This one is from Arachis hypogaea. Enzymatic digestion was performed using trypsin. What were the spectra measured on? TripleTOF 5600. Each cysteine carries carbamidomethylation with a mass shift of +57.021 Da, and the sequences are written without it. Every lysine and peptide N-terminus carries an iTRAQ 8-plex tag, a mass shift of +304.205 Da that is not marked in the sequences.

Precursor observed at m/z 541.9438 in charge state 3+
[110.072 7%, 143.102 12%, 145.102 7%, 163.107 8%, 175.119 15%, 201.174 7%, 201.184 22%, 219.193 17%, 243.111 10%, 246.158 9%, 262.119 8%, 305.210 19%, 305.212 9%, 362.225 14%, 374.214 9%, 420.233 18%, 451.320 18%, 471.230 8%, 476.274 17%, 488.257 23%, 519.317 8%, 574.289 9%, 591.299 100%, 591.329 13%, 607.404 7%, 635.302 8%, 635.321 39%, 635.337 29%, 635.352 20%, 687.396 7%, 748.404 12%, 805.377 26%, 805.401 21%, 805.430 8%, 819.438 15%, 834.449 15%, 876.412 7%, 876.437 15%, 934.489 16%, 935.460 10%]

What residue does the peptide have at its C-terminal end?
Arginine (R)

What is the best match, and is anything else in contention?
GNDVDAIFNQAR
Match confidence: 99%

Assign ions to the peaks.
b3 at 591.299; y5 at 635.321; y4 at 488.257; b5 at 805.401; b2 at 476.274; y8 at 934.489; y1 at 175.119; y7 at 819.438; b6 at 876.437; b1 at 362.225; y6 at 748.404; internal-NQ at 243.111; y2 at 246.158; tag ion at 305.212; y3 at 374.214; b3-NH3 at 574.289; internal-FN at 262.119; y4-NH3 at 471.230